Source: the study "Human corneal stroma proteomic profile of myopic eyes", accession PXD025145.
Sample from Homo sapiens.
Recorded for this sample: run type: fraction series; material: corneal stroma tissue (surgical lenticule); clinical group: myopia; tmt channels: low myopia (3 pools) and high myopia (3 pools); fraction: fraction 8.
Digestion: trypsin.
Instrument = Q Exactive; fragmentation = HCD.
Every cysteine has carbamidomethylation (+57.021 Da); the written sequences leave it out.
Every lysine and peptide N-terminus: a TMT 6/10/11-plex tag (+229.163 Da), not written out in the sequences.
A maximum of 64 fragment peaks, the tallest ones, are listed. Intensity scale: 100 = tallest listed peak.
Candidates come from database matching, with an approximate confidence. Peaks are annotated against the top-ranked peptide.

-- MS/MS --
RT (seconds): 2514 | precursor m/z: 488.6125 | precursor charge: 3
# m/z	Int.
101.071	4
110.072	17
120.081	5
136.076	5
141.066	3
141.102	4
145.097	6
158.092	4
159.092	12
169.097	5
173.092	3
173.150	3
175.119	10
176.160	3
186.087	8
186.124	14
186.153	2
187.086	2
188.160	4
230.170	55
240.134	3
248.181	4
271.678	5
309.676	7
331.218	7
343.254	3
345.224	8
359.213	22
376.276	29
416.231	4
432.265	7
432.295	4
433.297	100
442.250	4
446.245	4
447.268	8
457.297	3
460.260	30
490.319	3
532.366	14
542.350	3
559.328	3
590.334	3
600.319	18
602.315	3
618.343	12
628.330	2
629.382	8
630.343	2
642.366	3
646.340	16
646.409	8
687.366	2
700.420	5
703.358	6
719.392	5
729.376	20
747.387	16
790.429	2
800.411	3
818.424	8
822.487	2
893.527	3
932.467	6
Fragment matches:
145.097  int. TA-CO
158.092  int. AN-CO
159.092  imm W
173.092  int. TA
186.087  int. AN
230.170  tag ion
331.218  a1
359.213  b1
376.276  y1
432.265  a2
433.297  y2
442.250  b2-H2O
460.260  b2
532.366  y3
618.343  a3
628.330  b3-H2O
629.382  y4-NH3
646.340  b3
646.409  y4
700.420  y5-NH3
719.392  a4
729.376  b4-H2O
747.387  b4
790.429  a5
800.411  b5-H2O
818.424  b5
932.467  b6
Assignment: ETWTANVGK (prob. 99%)
PTMs: only the fixed ones
Molecular formula: C60[13C]8H108N14[15N]2O19
Monoisotopic mass: 1462.8186 Da
Precursor mass error: -2.0 ppm
Share of listed intensity explained: 69%
Bonds covered: 8 of 8
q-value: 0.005
Protein match: Prothrombin (F2, P00734)
Protein positions: 509-517
Organism: Homo sapiens
Measured neutral mass: 1462.816 Da
Order not fixed by the main ion series: none